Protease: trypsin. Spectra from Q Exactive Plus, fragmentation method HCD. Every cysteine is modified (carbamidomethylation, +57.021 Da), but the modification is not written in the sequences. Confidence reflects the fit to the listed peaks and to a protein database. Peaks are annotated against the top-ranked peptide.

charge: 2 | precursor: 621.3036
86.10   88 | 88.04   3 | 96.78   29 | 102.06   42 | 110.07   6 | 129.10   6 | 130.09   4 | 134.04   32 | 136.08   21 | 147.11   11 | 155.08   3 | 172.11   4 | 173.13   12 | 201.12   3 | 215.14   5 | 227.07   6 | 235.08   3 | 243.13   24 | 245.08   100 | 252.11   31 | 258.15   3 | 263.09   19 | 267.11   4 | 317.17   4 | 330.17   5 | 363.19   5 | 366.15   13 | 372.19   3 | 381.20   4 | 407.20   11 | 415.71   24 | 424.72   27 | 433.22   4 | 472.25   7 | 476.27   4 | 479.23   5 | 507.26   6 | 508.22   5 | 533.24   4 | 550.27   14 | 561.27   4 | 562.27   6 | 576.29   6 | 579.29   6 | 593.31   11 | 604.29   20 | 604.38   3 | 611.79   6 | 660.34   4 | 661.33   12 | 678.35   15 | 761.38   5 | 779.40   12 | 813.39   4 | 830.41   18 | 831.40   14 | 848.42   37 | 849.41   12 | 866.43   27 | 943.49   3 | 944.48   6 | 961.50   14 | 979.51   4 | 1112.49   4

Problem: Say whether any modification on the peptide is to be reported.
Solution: The answer is no.

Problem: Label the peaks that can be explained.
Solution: 134.04: y1, 263.09: y2, 579.29: b5, 678.35: b6, 779.40: b7, 866.43: b8, 979.51: b9, 245.08: y2-H2O, 433.22: b4-NH3, 561.27: b5-H2O, 562.27: b5-NH3, 660.34: b6-H2O, 661.33: b6-NH3, 761.38: b7-H2O, 381.20: b7-H2O++, 848.42: b8-H2O, 849.41: b8-NH3, 424.72: b8-H2O++, 961.50: b9-H2O, 172.11: a2, 173.13: int. VT-CO, 201.12: int. VT, 215.14: int. LE-CO, 243.13: int. LE, 267.11: int. HE, 330.17: int. EVT, 86.10: imm L/I, 88.04: imm D, 102.06: imm E, 110.07: imm H

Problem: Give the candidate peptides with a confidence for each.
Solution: QAIHEVTSLED - firm, 99%

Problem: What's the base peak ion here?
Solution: What appears at m/z 245.08 is y2-H2O, namely the last 2 residues (ED), charge 1+ after loss of water.

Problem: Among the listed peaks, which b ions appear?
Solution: b5, b6, b7, b8 and b9.